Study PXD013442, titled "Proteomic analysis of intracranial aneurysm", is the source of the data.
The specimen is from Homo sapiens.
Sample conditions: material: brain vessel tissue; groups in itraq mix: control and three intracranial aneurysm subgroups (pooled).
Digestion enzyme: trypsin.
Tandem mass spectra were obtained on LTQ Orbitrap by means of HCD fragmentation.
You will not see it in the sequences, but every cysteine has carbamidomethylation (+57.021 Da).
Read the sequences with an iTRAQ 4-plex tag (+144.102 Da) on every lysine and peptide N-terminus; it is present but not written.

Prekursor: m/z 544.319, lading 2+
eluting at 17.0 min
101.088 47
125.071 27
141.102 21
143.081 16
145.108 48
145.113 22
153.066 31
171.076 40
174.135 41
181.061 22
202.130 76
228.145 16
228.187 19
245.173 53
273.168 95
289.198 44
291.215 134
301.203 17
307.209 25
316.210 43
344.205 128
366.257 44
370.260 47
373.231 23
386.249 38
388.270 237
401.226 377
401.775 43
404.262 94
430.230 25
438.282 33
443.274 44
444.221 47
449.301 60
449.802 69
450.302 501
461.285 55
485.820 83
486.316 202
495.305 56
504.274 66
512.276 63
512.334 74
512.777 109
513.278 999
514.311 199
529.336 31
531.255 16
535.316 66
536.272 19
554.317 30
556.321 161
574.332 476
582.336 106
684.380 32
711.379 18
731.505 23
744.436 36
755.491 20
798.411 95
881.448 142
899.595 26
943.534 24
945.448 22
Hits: {"GAAGLP[Oxidation]GP[Oxidation]K": 0.90}
Modified residues: oxidation on P6 and oxidation on P8 | Theoretical neutral mass: 1086.6277 Da | Bond coverage: 8 of 8 | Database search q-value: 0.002 | Protein match: Collagen alpha-1(I) chain (COL1A1, P02452) | Position in protein: 734-742 | Organism: Homo sapiens | Precursor neutral mass: 1086.623 Da
Fragment annotation:
291.215,y1
404.262,y2
461.285,y3
574.332,y4
744.436,y6
202.130,b1
273.168,b2
344.205,b3
401.226,b4
514.311,b5
684.380,b7
386.249,y2-H2O
443.274,y3-H2O
556.321,y4-H2O
174.135,a1
245.173,a2
316.210,a3
373.231,a4
486.316,a5
535.316,precursor-H2O^2
145.108,cleaved tag